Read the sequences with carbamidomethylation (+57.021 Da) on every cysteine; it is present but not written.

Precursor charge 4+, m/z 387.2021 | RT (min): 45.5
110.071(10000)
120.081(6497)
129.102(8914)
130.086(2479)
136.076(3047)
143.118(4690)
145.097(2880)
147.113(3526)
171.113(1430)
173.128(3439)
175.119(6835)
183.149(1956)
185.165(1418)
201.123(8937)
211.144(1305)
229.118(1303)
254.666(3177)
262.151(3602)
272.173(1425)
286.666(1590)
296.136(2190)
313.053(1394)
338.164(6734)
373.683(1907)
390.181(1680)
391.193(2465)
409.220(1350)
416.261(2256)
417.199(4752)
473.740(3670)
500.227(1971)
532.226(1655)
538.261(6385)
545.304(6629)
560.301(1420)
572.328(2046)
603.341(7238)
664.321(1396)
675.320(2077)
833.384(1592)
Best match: M[+15.9949]NKPILSAHFESR
Estimated confidence: confident, 99%
Intensity explained: 56% | Backbone bonds with an ion: 9 of 12 | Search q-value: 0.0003
Ions assigned: 110.071 = imm H | 120.081 = imm F | 173.128 = LS-CO internal | 175.119 = y1 | 183.149 = PI-CO internal | 201.123 = LS internal | 211.144 = PI internal | 262.151 = y2 | 296.136 = SAH internal | 338.164 = y5^2 | 373.683 = y6^2 | 390.181 = b3 | 391.193 = y3 | 409.220 = LSAH internal | 417.199 = y7^2 | 473.740 = y8^2 | 538.261 = y4 | 675.320 = y5 | 833.384 = y7

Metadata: The protease used was trypsin. MS instrument: Orbitrap Exploris 480 | fragmentation: HCD.